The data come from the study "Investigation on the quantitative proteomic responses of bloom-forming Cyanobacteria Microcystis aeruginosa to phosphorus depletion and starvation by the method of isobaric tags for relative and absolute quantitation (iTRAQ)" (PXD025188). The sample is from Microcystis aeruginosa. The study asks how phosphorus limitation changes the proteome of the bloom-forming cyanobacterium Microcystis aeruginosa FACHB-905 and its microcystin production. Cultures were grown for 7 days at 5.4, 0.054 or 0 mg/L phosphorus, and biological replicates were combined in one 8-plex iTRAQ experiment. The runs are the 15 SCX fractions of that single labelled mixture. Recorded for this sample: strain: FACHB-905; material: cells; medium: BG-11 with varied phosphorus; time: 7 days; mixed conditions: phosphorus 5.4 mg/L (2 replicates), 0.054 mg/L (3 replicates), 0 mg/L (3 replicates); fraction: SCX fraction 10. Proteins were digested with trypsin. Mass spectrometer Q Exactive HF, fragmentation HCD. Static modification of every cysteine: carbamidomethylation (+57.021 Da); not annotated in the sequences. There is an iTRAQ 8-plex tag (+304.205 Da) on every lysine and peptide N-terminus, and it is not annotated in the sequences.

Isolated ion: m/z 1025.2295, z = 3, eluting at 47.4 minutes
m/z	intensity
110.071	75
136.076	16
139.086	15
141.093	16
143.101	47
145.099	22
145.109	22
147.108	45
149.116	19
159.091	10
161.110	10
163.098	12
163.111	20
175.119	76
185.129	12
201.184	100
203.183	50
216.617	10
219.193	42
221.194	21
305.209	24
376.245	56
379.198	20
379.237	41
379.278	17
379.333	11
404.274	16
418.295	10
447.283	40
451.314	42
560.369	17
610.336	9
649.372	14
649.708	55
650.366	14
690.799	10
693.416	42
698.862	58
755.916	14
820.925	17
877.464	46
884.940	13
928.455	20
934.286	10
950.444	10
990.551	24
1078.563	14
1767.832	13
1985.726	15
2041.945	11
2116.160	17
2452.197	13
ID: AALMGELHGPDLMQSWLLLNQK (prob. 0.99)
Formula: C124[13C]14H225N35[15N]2O37S2
Monoisotopic mass: 3072.6714 Da
Mass error: -1.5 ppm
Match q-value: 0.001
Taxon: Microcystis aeruginosa
Labelled peaks: 451.31 (y1), 693.42 (y3), 376.25 (b1), 447.28 (b2), 560.37 (b3), 877.46 (b6), 990.55 (b7), 698.86 (b11++), 820.93 (b13++), 884.94 (b14++), 928.46 (b15++), 110.07 (immonium H), 159.09 (immonium W), 305.21 (intact tag)